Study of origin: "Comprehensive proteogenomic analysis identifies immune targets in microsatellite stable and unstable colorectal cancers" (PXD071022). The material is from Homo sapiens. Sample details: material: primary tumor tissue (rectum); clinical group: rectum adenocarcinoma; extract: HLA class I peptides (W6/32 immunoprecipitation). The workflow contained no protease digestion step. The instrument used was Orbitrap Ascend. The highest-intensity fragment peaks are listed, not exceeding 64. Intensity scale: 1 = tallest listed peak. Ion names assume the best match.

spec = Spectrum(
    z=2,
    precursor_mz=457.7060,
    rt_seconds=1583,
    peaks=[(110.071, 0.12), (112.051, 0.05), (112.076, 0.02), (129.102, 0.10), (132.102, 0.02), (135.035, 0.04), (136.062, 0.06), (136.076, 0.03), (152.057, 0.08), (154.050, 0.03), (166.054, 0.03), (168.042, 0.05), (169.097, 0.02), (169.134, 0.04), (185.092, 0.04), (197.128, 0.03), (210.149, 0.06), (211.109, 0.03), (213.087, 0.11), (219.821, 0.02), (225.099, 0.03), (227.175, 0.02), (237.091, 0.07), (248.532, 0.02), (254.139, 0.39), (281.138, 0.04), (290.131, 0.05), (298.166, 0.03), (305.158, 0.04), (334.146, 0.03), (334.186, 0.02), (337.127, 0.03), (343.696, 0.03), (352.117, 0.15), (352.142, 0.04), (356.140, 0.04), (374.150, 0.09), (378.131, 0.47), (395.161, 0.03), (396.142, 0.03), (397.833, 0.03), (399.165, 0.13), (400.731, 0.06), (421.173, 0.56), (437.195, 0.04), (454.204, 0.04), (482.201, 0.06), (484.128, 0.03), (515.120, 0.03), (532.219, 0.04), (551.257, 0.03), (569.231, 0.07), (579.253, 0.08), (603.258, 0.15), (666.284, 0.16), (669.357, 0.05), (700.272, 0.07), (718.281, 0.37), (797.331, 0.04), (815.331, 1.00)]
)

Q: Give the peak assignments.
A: 237.091: y2 +SM, 374.150: y3 +H, 532.219: y5 +SA, 603.258: y6 +A, 718.281: y7 +D, 815.331: y8 +P, 197.128: b2 +VP, 356.140: y3-H2O, 700.272: y7-H2O, 797.331: y8-H2O, 399.165: y8-H2O²⁺, 169.134: a2, 579.253: internal PDASAH, 110.071: imm H

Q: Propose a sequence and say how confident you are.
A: VPDASAHSM [0.99]